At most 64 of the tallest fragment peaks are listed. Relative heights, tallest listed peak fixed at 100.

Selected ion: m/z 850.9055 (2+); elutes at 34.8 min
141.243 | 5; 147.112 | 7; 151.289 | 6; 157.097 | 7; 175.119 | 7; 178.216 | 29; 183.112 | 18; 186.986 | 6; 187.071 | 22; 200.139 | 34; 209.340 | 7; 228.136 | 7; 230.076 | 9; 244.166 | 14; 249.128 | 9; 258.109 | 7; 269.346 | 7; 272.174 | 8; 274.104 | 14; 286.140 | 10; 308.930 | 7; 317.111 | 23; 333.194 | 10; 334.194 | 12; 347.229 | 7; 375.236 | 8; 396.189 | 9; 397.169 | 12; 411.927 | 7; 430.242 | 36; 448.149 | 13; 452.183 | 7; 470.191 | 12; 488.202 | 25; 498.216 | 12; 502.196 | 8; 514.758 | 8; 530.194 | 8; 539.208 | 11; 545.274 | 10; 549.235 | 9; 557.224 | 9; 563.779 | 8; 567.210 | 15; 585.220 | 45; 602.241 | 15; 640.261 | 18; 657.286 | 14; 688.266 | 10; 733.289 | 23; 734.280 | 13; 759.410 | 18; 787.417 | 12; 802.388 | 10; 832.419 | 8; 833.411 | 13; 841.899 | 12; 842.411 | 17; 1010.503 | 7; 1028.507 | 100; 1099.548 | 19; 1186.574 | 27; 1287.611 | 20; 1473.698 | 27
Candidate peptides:
1. QVGETSAPGDTLDGTPR - 99%
Calculated monoisotopic mass: 1699.8013 Da
Mass error: -2.9 ppm
Cleavages seen: 10 of 16
Stretches of unproven order: Q1-V2, G3-E4, P8-D10, T11-L12, G14-T15
Explained peaks:
157.10 internal VG
175.12 y1
187.07 internal GE
200.14 a2
228.14 b2
272.17 y2
274.10 internal GDT
286.14 internal VGE
396.19 b4-H2O
397.17 b4-NH3
430.24 y4
498.22 b5-NH3
514.76 y10++
545.27 y5
759.41 y7
841.90 precursor-H2O++
842.41 precursor-NH3++
1010.50 y10-H2O
1028.51 y10
1099.55 y11
1186.57 y12
1287.61 y13
1473.70 y15

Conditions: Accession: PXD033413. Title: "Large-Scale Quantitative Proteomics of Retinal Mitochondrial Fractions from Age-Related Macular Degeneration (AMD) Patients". Sample species: Homo sapiens. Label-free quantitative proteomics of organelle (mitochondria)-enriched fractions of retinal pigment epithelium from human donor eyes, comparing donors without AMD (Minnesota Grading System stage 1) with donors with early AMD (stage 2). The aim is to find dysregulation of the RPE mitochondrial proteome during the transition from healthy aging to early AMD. Conditions of this sample: material: retinal pigment epithelium, organelle-enriched fraction; clinical group: early AMD (Minnesota Grading System stage 2). The peptides come from proteins digested with trypsin. Acquisition instrument: Orbitrap Fusion Lumos.